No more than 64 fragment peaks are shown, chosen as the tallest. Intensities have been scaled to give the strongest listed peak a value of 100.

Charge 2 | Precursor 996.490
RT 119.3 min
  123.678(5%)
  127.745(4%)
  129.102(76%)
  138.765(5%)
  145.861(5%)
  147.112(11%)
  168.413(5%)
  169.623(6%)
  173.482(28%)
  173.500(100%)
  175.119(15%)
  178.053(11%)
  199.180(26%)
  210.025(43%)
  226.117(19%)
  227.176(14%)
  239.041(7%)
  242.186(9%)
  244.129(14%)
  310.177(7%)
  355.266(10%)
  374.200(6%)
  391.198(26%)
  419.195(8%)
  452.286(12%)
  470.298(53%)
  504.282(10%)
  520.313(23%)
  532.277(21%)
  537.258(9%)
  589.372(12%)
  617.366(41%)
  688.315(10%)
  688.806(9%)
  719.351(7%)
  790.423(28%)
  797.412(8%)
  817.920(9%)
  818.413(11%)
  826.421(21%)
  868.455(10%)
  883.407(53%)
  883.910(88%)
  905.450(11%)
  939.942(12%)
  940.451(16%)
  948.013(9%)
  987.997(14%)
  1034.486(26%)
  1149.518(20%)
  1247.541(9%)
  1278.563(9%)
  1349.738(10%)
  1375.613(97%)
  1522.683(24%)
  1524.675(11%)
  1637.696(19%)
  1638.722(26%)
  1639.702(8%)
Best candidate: ILKDFPEDEDTTNWLR
Reliability: very high
Could also be: none
Share of listed intensity explained: 54%
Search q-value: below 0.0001
Organism: Mus musculus
Precursor neutral mass: 1990.965 Da
Order not shown by the fragments: T11-L15
Interpreted peaks: 1375.613: y11, 883.910: y14++ iso1, 883.407: y14++, 470.298: b4, 617.366: b5, 790.423: y6, 1034.486: y8, 199.180: a2, 391.198: internal-KDF, 1522.683: y12, 1149.518: y9, 1637.696: y13, 940.451: y15++ iso1, 175.119: y1, 244.129: internal-KD, 227.176: b2, 939.942: y15++, 452.286: b4-H2O, 589.372: a5, 905.450: y7, 355.266: b3, 688.315: y11++, 504.282: internal-LKDF, 1278.563: y10, 242.186: internal-LK

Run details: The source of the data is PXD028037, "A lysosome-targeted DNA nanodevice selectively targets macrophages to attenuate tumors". This sample is of Mus musculus origin. Cleaved with trypsin. Precursors were fragmented using HCD; instrument: Orbitrap Fusion Lumos.